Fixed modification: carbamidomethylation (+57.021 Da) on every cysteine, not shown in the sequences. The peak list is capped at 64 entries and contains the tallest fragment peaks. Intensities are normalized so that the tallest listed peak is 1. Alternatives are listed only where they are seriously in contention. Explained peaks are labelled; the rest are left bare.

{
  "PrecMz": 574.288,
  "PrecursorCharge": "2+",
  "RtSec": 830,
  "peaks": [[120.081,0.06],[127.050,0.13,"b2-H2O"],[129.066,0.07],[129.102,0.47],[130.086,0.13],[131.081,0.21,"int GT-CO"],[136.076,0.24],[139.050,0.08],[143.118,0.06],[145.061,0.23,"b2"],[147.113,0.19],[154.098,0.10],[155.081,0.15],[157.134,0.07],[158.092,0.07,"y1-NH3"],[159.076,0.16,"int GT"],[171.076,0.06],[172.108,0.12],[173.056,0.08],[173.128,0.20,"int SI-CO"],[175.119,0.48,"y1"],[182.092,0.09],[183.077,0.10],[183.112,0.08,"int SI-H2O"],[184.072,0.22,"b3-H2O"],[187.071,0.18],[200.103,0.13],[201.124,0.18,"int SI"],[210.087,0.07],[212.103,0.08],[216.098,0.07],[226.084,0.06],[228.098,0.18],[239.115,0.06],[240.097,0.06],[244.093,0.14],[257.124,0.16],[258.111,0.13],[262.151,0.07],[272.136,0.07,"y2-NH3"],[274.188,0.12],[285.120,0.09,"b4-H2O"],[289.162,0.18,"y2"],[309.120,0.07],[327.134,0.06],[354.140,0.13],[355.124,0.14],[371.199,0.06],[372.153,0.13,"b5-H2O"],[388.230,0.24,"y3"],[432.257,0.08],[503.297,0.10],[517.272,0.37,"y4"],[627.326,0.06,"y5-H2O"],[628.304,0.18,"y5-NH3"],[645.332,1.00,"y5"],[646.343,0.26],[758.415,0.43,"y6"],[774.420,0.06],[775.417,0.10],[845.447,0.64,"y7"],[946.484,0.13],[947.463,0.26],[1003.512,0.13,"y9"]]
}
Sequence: GSGTSIQEVNR
Match confidence: 99%
PTMs: none; Calculated monoisotopic mass: 1146.5629 Da; Matched intensity: 52%; Backbone bonds with an ion: 8 of 10; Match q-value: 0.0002; Precursor neutral mass: 1146.561 Da; Order not fixed by the main ion series: G1-S2, G3-T4

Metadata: Protease used: trypsin. Recorded with HCD fragmentation (instrument: Q Exactive HF).